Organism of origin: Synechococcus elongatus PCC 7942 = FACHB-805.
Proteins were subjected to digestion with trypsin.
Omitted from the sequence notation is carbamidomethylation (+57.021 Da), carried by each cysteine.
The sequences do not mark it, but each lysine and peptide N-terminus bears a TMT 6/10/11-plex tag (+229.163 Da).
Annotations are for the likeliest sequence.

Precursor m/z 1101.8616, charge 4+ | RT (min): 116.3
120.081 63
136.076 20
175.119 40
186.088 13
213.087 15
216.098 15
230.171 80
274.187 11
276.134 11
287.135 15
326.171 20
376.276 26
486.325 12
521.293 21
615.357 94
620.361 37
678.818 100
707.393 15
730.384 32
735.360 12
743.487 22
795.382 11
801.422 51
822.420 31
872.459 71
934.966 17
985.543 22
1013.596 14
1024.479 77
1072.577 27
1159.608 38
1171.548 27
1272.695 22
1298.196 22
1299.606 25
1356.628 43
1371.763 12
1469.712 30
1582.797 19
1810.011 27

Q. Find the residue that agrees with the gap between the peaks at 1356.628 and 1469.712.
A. The spacing of 113.084 matches leucine or isoleucine (L/I), whose residue mass is 113.084.

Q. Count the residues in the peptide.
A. Length: 37 residues.

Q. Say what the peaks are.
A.
- y1 +R, 175.119
- y2 +V, 274.187
- y6, 615.357
- y7 +D, 730.384
- y8 +A, 801.422
- y9 +A, 872.459
- y10 +L, 985.543
- y11 +S, 1072.577
- y12 +S, 1159.608
- y13 +L, 1272.695
- y14 +V, 1371.763
- y18, 1810.011
- b2 +YQ, 521.293
- b3 +V, 620.361
- b4 +S, 707.393
- b5 +D, 822.420
- b7 +SD, 1024.479
- b8 +F, 1171.548
- b9 +Q, 1299.606
- b10 +G, 1356.628
- b11 +L, 1469.712
- b12 +I, 1582.797
- b19^2, 1298.196
- internal-QG, 186.088
- internal-PD, 213.087
- internal-SQ, 216.098
- internal-FQ, 276.134
- internal-SQA, 287.135
- internal-PDI, 326.171
- internal-QK, 486.325
- immonium F, 120.081
- immonium Y, 136.076
- whole tag, 230.171

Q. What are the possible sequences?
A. YQVSDSDFQGLISQALQQKPDIIVLSSLAADGGNLVR
P(correct): 90%

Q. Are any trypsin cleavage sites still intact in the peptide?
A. Zero.

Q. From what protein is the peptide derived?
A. Branched-chain amino-acid ABC transport system periplasmic binding protein (SEA0029, Q935X0), residues 213 to 249.